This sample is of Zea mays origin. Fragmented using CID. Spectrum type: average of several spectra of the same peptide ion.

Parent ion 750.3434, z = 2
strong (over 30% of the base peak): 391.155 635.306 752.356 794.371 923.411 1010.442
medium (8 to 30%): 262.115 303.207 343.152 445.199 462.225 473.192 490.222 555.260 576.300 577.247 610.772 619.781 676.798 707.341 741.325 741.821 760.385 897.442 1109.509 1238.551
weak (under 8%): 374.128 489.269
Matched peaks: y9 (1010.442) | b3 (391.155) | y7 (794.371) | y8 (923.411) | precursor-NH3++ (741.821) | precursor-H2O++ (741.325) | y10 (1109.509) | y6 (707.341) | b4 (490.222) | y5 (576.300) | y2 (303.207) | y12++ (676.798) | y11++ (619.781) | b2 (262.115) | y11 (1238.551) | y11-H2O++ (610.772) | internal NEV (343.152) | a4 (462.225) | b4-NH3 (473.192) | b5 (577.247) | y10++ (555.260) | b3-NH3 (374.128) | y4 (489.269)
Suggested sequence: FNEVSESMSADKR
Match confidence: near certain
PTMs: none
Molecular formula: C61H98N18O24S
Calculated monoisotopic mass: 1498.6722 Da
Matched intensity: 69%
Residues the ladder does not order: A10-D11, K12-R13